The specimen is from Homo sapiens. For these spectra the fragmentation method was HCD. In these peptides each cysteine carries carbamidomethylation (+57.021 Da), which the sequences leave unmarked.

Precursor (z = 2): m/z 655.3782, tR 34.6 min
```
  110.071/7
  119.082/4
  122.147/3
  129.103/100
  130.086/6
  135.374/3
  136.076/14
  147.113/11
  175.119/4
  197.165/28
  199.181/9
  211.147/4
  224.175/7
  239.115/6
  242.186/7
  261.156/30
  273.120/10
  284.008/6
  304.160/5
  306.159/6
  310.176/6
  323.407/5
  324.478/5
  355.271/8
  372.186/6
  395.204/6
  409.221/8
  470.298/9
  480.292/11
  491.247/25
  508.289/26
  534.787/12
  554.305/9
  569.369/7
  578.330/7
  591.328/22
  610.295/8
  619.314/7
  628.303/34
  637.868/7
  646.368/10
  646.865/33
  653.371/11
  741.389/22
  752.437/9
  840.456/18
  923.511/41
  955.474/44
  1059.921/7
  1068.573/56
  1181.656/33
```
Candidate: KLLDVIHTENK (confidence 99%)
PTMs: none; Molecular formula: C58H100N16O18; Theoretical neutral mass: 1308.7402 Da; Cleavages seen: 9 of 10; From protein: Cyclin-dependent kinase 2 (CDK2, P24941); Protein's organism: Homo sapiens; Order not shown by the fragments: T8-E9
Peak annotations: 110.071 [imm H], 129.103 [y1-H2O], 130.086 [y1-NH3], 147.113 [y1], 224.175 [b2-H2O], 239.115 [internal-HT], 242.186 [b2], 261.156 [y2], 355.271 [b3], 372.186 [y3-H2O], 470.298 [b4], 491.247 [y4], 534.787 [y9(2+)], 569.369 [b5], 591.328 [y10(2+)], 610.295 [y5-H2O], 628.303 [y5], 646.368 [precursor-H2O(2+)], 646.865 [precursor-NH3(2+)], 741.389 [y6], 840.456 [y7], 955.474 [y8], 1068.573 [y9], 1181.656 [y10]